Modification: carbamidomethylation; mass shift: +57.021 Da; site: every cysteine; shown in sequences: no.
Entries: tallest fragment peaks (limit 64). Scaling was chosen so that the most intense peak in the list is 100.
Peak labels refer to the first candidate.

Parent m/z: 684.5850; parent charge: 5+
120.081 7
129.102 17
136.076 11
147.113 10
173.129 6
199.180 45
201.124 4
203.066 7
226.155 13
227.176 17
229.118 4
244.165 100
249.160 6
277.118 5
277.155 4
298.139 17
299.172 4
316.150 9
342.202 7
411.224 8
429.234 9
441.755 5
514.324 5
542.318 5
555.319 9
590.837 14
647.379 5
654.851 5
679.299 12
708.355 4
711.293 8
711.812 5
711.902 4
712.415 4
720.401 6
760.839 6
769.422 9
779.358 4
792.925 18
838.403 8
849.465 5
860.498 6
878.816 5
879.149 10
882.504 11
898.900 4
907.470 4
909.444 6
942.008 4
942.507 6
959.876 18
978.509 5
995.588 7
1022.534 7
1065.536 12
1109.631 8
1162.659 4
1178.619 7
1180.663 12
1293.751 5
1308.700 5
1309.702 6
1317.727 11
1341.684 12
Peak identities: 120.081 is immonium F | 129.102 is y1-H2O+ | 136.076 is immonium Y | 147.113 is y1+ | 173.129 is SL-CO internal | 199.180 is a2+ | 201.124 is SL internal | 203.066 is DS internal | 226.155 is y2-H2O+ | 227.176 is b2+ | 229.118 is LD internal | 244.165 is y2+ | 249.160 is IY-CO internal | 277.155 is IY internal | 298.139 is LDS-H2O internal | 299.172 is LNA internal | 316.150 is LDS internal | 342.202 is b3+ | 411.224 is b4-H2O+ | 429.234 is b4+ | 514.324 is a5+ | 542.318 is b5+ | 654.851 is y11++ | 708.355 is y6+ | 712.415 is b13++ | 792.925 is y13++ | 849.465 is y14++ | 942.008 is y16++ | 942.507 is y16++ isotope | 959.876 is y25+++ | 1022.534 is y8+ | 1308.700 is y11+ | 1309.702 is y11+ isotope
Potential peptides:
1. LLDSLPSDTRLVLLNAIYLSAKWKTTFDPK - 0.90
Modified residues: none
Formula: C159H256N38O45
Monoisotopic mass: 3417.8912 Da
Explained intensity: 63%
Observed mass: 3417.889 Da

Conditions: Sample source (organism): Homo sapiens. The protein sample was treated with trypsin for digestion. Peptides were fragmented with HCD.